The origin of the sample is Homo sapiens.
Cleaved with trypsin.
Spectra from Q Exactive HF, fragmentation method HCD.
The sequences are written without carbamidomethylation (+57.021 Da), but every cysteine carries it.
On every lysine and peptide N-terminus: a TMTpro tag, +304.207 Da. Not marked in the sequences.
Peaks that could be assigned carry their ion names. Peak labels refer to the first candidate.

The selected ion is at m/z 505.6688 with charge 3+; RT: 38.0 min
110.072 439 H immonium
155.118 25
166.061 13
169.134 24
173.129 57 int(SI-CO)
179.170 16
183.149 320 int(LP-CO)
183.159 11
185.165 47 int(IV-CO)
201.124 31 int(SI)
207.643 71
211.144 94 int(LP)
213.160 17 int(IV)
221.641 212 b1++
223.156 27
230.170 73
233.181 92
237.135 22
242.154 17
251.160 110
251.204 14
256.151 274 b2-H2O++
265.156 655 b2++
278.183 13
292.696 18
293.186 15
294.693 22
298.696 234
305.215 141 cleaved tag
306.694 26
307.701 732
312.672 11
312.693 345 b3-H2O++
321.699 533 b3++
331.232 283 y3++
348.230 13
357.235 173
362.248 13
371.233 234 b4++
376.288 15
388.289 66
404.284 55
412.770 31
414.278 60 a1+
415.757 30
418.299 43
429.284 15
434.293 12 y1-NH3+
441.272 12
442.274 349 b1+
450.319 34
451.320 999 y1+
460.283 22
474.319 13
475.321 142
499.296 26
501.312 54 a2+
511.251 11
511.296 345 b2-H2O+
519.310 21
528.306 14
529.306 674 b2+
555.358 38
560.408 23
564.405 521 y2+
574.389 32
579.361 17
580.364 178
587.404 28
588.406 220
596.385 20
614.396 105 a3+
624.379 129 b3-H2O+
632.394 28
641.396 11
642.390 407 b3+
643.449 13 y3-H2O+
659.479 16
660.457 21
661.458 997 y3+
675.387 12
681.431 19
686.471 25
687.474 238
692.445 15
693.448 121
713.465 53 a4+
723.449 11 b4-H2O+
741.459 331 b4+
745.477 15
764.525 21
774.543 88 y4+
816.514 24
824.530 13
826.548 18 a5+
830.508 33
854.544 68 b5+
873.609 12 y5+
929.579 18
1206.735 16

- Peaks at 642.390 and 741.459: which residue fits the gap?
  A residue mass of 99.068, that of valine (V), matches the observed gap of 99.069.

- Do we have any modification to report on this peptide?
  Nope.

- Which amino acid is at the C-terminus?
  K = lysine.

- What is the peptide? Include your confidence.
  - HSIVLPLK (secure)